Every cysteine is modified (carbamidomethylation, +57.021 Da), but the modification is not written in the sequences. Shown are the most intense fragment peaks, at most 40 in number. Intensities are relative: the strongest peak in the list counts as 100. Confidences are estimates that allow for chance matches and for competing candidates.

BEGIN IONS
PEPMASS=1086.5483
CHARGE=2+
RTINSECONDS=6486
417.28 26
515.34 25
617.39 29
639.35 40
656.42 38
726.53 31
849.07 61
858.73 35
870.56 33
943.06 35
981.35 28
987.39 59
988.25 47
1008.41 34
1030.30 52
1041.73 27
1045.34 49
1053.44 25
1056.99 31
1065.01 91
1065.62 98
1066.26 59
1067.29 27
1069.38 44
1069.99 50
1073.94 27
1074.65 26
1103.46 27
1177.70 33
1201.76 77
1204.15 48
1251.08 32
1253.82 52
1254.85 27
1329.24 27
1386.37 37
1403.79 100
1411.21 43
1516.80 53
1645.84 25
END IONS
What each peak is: 417.28 y4, 617.39 y6 +AE, 858.73 y8 +QI, 987.39 y9 +E, 1201.76 y11 +LT, 1403.79 y13 +SD, 1516.80 y14 +I, 1645.84 y15 +E, 1008.41 y18²⁺ +LQQ, 656.42 b5, 639.35 b5-NH3, 988.25 y9 M+1
First choice: (carb)-NLQQEISDLTEQIAEGGKR
Confidence in the match: fair
Observed mass: 2171.082 Da

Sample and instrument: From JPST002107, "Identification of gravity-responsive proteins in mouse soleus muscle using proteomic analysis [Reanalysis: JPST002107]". The material is from Mus musculus. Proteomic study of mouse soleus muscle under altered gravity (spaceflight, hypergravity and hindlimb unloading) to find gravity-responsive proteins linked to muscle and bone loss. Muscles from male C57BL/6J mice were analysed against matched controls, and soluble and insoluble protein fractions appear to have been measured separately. Sample conditions: strain: C57BL/6J; material: soleus muscle; treatment: hypergravity. Proteolysis: trypsin. The spectra were recorded on LTQ Orbitrap Elite. Fragment masses are of low resolution, good to about 0.5 m/z.